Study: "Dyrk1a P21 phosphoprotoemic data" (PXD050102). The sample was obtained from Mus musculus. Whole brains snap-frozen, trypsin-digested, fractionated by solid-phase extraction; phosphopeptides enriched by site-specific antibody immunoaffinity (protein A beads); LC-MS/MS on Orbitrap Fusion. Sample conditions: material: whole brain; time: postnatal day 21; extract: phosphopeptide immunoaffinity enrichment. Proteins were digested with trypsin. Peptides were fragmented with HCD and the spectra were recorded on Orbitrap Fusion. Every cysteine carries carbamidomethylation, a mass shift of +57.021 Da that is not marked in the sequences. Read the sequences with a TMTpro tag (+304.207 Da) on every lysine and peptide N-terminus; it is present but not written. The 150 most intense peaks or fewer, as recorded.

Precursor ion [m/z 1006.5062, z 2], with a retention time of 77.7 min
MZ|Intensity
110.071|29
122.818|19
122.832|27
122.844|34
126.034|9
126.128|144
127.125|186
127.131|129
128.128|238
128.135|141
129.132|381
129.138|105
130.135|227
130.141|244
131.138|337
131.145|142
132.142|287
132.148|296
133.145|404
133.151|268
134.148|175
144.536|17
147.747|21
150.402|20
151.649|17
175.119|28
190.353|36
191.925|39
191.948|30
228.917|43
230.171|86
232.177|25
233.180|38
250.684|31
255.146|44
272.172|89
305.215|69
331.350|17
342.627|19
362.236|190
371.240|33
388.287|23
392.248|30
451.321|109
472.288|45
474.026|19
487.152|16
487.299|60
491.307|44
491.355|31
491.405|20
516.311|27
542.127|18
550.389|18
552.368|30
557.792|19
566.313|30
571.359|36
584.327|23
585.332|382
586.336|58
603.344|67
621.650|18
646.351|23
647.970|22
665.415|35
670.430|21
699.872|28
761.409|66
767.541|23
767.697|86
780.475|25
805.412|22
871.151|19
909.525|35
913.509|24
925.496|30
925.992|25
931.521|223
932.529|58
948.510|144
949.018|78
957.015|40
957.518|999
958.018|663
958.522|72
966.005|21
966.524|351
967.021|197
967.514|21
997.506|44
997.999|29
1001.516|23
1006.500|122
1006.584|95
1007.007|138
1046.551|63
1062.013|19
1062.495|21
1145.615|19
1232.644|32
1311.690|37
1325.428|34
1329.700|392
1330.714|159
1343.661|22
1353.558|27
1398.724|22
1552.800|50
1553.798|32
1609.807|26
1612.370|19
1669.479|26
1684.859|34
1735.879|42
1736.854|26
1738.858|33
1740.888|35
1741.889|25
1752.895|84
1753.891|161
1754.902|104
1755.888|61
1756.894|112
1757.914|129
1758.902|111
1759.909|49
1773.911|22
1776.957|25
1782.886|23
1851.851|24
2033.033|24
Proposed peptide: GPGS(+79.97)PSVDSSSVVTVPR
Match probability: 0.99
Mods: phosphorylation on S4 | Elemental formula: C76[13C]7H140N21[15N]2O32P | Theoretical neutral mass: 2010.9948 Da | Mass error: +1.5 ppm | Protein's organism: Mus musculus | Neutral mass: 2010.998 Da | Order taken from the database: P2-G3
Fragment assignments:
| m/z | ion |
|---|---|
| 175.12 | y1 |
| 272.17 | y2 |
| 371.24 | y3 |
| 472.29 | y4 |
| 571.36 | y5 |
| 670.43 | y6 |
| 931.52 | y9 |
| 1046.55 | y10 |
| 1145.62 | y11 |
| 1232.64 | y12 |
| 1329.70 | y13 |
| 362.24 | b1 |
| 516.31 | b3 |
| 255.15 | y2-NH3 |
| 913.51 | y9-H2O |
| 1311.69 | y13-H2O |
| 1398.72 | y14-H3PO4 |
| 699.87 | y14-H3PO4++ |
| 1552.80 | y16-H3PO4 |
| 585.33 | b4-H3PO4 |
| 957.52 | precursor-H3PO4++ |
| 997.51 | precursor-H2O++ |
| 1006.50 | precursor++ |
| 305.22 | intact tag |
| 126.13 | tag reporter |
| 127.13 | tag reporter |
| 127.13 | tag reporter |
| 128.13 | tag reporter |
| 128.14 | tag reporter |
| 129.13 | tag reporter |
| 129.14 | tag reporter |
| 130.14 | tag reporter |
| 130.14 | tag reporter |
| 131.14 | tag reporter |
| 131.15 | tag reporter |
| 132.14 | tag reporter |
| 132.15 | tag reporter |
| 133.15 | tag reporter |
| 133.15 | tag reporter |
| 134.15 | tag reporter |
| 586.34 | b4-H3PO4 13C |
| 932.53 | y9 13C |
| 958.02 | precursor-H3PO4++ 13C |
| 958.52 | precursor-H3PO4++ 13C2 |
| 1007.01 | precursor++ 13C |
| 1330.71 | y13 13C |
| 1553.80 | y16-H3PO4 13C |